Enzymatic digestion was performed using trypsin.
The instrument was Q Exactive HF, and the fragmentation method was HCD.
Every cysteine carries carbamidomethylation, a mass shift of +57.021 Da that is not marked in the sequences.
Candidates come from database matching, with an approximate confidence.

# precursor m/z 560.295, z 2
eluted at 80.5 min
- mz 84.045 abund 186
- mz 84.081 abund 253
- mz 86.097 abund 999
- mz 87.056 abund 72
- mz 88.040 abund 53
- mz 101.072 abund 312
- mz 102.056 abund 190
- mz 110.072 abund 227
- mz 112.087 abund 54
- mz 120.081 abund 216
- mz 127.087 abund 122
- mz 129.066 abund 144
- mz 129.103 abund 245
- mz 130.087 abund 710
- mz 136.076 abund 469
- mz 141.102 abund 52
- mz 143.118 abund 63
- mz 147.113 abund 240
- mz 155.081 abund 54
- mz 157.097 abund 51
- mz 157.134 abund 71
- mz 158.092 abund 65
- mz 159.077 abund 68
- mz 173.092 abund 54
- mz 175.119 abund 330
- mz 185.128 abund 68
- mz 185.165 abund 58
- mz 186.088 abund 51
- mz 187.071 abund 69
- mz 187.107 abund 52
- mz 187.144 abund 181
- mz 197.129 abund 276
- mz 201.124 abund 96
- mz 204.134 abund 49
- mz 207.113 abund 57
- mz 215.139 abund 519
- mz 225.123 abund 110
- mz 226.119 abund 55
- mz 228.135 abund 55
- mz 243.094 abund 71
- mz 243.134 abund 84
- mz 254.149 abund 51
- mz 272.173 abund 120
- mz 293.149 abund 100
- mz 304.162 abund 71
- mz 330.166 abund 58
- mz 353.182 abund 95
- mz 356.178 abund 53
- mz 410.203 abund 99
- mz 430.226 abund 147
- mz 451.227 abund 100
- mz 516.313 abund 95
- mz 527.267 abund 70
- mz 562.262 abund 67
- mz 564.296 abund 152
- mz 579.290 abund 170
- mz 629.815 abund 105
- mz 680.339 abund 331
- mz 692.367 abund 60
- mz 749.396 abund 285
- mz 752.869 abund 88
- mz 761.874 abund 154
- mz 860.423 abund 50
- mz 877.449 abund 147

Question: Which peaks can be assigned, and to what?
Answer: y1 +R (175.119) | y2 +E (304.162) | y3 +F (451.227) | y4 +Q (579.290) | y5 +I (692.367) | y6 +G (749.396) | y7 +Q (877.449) | b2 +EI (243.134) | y1-NH3 (158.092) | y4-NH3 (562.262) | y7-NH3 (860.423) | y7-H2O(2+) (430.226) | b2-H2O (225.123) | b3-H2O (353.182) | b4-H2O (410.203) | a1 (102.056) | a2 (215.139) | immonium E-H2O (84.045) | immonium L/I (86.097) | immonium Q (101.072) | immonium R-NH3 (112.087) | immonium F (120.081)

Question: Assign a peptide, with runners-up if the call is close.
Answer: EIQGIQFER
P(correct): 0.99
Lower-ranked matches: nothing close

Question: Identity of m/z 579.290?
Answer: m/z 579.290 is y4: the last 4 residues (QFER), charge 1+.

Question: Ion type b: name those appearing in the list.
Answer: b2.

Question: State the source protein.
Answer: TPR_MLP1_2 domain-containing protein (npp-21, Q5WRT9, Caenorhabditis elegans), residues 153 to 161.